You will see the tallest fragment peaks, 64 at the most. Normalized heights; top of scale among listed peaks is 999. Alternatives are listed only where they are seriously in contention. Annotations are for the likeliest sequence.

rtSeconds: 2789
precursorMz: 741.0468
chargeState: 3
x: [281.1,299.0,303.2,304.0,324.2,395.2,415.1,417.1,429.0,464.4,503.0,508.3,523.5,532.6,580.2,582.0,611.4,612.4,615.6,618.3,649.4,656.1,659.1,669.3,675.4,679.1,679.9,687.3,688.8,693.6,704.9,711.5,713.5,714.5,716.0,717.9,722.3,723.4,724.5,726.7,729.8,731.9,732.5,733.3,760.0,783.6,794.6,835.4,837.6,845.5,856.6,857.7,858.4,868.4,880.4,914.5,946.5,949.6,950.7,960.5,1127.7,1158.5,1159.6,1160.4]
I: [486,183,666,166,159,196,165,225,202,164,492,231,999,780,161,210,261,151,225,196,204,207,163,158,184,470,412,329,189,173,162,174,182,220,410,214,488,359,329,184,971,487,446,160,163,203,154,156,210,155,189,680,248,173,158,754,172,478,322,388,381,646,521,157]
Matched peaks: {"303.2": "y2 +QR", "618.3": "y5 +SLD", "732.5": "y6 +N", "845.5": "y7 +L", "946.5": "y8 +T", "1158.5": "y10 +PD", "693.6": "y12^2+ +LD", "857.7": "y15^2+ +GNR", "949.6": "y17^2+ +AL", "324.2": "b3 +EGH", "395.2": "b4 +A", "508.3": "b5 +L", "835.4": "b8 +GNR", "532.6": "b10^2+ +LD", "688.8": "b13^2+ +PDT", "679.1": "b7 or y18^3+", "1159.6": "y10 13C"}
Peptide: EGHALGNRLDPDTLNSLDQR, almost certain, 99%
Monoisotopic mass: 2220.0883 Da; Precursor mass error: +13.6 ppm; Explained intensity: 32%; Cleavages seen: 10 of 19; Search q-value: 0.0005; Precursor neutral mass: 2220.119 Da; Order not shown by the fragments: E1-H3, G6-R8, L9-D10, P11-D12, S16-D18, Q19-R20

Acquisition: The protein sample was treated with trypsin for digestion. The instrument in this experiment was Orbitrap Fusion; ions were fragmented by CID. Fragment masses are of low resolution, good to about 0.5 m/z.